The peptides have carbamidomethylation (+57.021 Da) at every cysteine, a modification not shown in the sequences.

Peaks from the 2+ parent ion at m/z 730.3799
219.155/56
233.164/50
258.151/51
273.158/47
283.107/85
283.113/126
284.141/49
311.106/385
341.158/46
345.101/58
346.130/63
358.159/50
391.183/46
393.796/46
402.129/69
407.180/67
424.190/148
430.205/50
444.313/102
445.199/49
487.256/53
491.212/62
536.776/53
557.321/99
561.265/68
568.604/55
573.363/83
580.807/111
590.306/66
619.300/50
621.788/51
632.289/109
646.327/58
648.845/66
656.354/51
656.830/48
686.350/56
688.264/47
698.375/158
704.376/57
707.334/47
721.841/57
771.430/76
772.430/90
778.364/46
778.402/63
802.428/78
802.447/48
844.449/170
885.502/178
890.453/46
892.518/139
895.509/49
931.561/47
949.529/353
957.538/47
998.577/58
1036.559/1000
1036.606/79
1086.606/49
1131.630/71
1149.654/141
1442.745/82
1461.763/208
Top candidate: M[Oxidation]YLSGYGVELAIK - very high
Formula: C67H106N14O20S
Theoretical neutral mass: 1458.7429 Da
Share of listed intensity explained: 43%
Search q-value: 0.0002
Protein's organism: Bos taurus
Fragment assignments: 283.113: a2 | 311.106: b2 | 424.190: b3 | 444.313: y4 | 573.363: y5 | 698.375: parent-CH4SO 2+ | 892.518: y8 | 949.529: y9 | 1036.559: y10 | 1131.630: y11-H2O | 1149.654: y11

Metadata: The biological source of the sample is Bos taurus. The study follows proteome changes across preimplantation development of bovine embryos produced in vivo in superovulated, inseminated donor cows. Pools of embryos at successive stages (8-12 cell, morula, compact morula, blastocyst in these runs) were compared by label-free spectral counting, with pairwise comparisons between consecutive stages. Cleaved with trypsin. MS/MS acquired on timsTOF Pro.